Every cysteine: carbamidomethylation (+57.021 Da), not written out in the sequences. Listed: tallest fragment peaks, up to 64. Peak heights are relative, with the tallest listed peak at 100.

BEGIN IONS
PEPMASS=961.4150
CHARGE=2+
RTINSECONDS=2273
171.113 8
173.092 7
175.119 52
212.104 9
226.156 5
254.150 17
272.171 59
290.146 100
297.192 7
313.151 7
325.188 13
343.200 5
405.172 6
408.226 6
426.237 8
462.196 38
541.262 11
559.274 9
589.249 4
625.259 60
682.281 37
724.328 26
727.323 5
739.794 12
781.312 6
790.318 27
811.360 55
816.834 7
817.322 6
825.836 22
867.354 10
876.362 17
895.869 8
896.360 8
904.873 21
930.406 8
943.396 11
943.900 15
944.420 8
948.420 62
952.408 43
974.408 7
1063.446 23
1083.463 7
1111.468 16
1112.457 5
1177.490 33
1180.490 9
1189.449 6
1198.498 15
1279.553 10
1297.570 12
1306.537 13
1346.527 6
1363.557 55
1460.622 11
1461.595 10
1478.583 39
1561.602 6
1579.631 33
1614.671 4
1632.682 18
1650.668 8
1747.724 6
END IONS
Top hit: LGTATDGENDHSVYGDDR
ID confidence: almost certain
Lower-ranked matches: -
Formula: C77H116N24O34; Theoretical neutral mass: 1920.8086 Da; Precursor error: +3.6 ppm; Matched intensity: 86%; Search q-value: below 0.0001; From protein: 30K protein 8 (100146102, H9J4M4); Species: Bombyx mori; Order not shown by the fragments: none
Peak assignments:
| m/z | ion |
|---|---|
| 175.119 | y1+ |
| 290.146 | y2+ |
| 405.172 | y3+ |
| 462.196 | y4+ |
| 625.259 | y5+ |
| 724.328 | y6+ |
| 811.360 | y7+ |
| 948.420 | y8+ |
| 1063.446 | y9+ |
| 1177.490 | y10+ |
| 589.249 | y10++ |
| 1306.537 | y11+ |
| 1363.557 | y12+ |
| 682.281 | y12++ |
| 1478.583 | y13+ |
| 739.794 | y13++ |
| 1579.631 | y14+ |
| 790.318 | y14++ |
| 1650.668 | y15+ |
| 825.836 | y15++ |
| 876.362 | y16++ |
| 904.873 | y17++ |
| 171.113 | b2+ |
| 343.200 | b4+ |
| 559.274 | b6+ |
| 974.408 | b10+ |
| 1111.468 | b11+ |
| 1198.498 | b12+ |
| 1297.570 | b13+ |
| 1460.622 | b14+ |
| 1632.682 | b16+ |
| 1747.724 | b17+ |
| 930.406 | y8-H2O+ |
| 1346.527 | y12-NH3+ |
| 781.312 | y14-H2O++ |
| 817.322 | y15-NH3++ |
| 867.354 | y16-H2O++ |
| 895.869 | y17-H2O++ |
| 896.360 | y17-NH3++ |
| 254.150 | b3-H2O+ |
| 325.188 | b4-H2O+ |
| 426.237 | b5-H2O+ |
| 541.262 | b6-H2O+ |
| 727.323 | b8-H2O+ |
| 1180.490 | b12-H2O+ |
| 1279.553 | b13-H2O+ |
| 1614.671 | b16-H2O+ |
| 952.408 | parent-H2O++ |
| 173.092 | int. TA |

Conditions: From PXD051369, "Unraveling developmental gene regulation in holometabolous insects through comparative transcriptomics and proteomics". Origin (species): Bombyx mori. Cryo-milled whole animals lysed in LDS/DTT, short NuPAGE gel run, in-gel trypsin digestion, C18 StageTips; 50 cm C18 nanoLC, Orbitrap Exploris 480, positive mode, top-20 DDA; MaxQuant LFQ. Experimental condition: material: whole animal; time: pupa, day 3 post-pupation; stage: pupa. Protein digestion was performed with trypsin. Instrument: Orbitrap Exploris 480, HCD.